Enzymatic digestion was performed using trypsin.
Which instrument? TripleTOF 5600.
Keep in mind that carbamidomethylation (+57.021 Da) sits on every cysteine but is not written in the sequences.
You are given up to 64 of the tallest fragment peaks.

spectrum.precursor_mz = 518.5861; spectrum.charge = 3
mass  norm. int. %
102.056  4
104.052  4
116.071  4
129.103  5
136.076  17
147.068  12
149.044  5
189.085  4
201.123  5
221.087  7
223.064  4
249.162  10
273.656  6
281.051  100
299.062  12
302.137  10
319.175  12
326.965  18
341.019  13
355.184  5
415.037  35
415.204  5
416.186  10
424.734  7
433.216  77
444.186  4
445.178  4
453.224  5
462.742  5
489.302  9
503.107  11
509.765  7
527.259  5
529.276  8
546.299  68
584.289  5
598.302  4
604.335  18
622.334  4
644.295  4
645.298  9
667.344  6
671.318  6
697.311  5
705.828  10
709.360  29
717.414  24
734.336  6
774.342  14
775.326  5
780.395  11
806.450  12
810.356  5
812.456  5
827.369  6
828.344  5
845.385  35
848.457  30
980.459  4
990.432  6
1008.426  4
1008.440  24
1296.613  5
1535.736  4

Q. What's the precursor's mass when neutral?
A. Taking the proton mass 1.00728 off the m/z and then multiplying by 3 gives 1552.736 Da.

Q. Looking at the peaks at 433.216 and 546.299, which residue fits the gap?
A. With a residue mass of 113.084, leucine or isoleucine (L/I) matches the gap of 113.083.

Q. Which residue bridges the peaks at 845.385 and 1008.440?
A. For a gap of 163.055, the match is tyrosine (Y), with residue mass 163.063.

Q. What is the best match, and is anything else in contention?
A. NSKWEEAYINSGR - high, 90%

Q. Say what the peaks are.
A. 319.18 = y3 | 433.22 = y4 | 546.30 = y5 | 273.66 = y5++ | 709.36 = y6 | 355.18 = y6++ | 780.40 = y7 | 645.30 = b5 | 774.34 = b6 | 845.39 = b7 | 1008.44 = b8 | 415.20 = y4-H2O | 416.19 = y4-NH3 | 529.28 = y5-NH3 | 827.37 = b7-H2O | 828.34 = b7-NH3 | 990.43 = b8-H2O | 102.06 = immonium E | 136.08 = immonium Y

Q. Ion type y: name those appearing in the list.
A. y3, y4, y5, y6 and y7.

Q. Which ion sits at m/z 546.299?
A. The signal at m/z 546.299 corresponds to y5, namely the last 5 residues (INSGR), charge 1+.

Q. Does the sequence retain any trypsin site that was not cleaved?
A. Yes, 1; the enzyme did not cut after K3.